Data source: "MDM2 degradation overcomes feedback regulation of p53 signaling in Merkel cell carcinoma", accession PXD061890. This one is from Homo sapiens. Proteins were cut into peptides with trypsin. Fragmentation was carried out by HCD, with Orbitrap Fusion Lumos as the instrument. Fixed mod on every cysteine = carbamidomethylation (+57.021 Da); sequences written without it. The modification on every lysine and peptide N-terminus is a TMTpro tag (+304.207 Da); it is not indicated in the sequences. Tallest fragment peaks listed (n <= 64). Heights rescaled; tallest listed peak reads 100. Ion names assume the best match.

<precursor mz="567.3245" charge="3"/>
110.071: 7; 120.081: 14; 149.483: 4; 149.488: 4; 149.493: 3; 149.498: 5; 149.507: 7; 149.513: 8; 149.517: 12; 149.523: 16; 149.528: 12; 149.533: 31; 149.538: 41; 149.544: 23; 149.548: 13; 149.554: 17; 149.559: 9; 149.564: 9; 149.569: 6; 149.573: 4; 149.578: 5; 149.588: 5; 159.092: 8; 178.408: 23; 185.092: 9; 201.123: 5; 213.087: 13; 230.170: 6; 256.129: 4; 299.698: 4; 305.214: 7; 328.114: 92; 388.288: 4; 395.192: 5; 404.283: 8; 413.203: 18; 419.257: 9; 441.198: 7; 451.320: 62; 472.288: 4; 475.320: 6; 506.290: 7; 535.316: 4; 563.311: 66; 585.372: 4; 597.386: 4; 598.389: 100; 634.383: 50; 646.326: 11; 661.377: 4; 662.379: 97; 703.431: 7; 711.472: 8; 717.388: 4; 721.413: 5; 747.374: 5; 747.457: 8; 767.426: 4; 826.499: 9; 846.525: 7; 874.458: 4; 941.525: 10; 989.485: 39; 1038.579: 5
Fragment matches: 120.08: F immonium, 185.09: int(PD-CO), 213.09: int(PD), 299.70: y(2)++, 305.21: intact tag, 328.11: int(PDD), 419.26: b(1), 441.20: int(PDDI), 451.32: y(1), 506.29: b(2), 535.32: a(3), 563.31: b(3), 598.39: y(2), 634.38: a(4), 662.38: b(4), 711.47: y(3), 826.50: y(4), 874.46: b(6), 941.53: y(5), 989.49: b(7), 1038.58: y(6)
Sequence: NSGVPDDIFK
Confidence in the match: 0.99
PTMs: only the fixed ones | Matched intensity: 61% | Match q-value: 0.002 | Species: Homo sapiens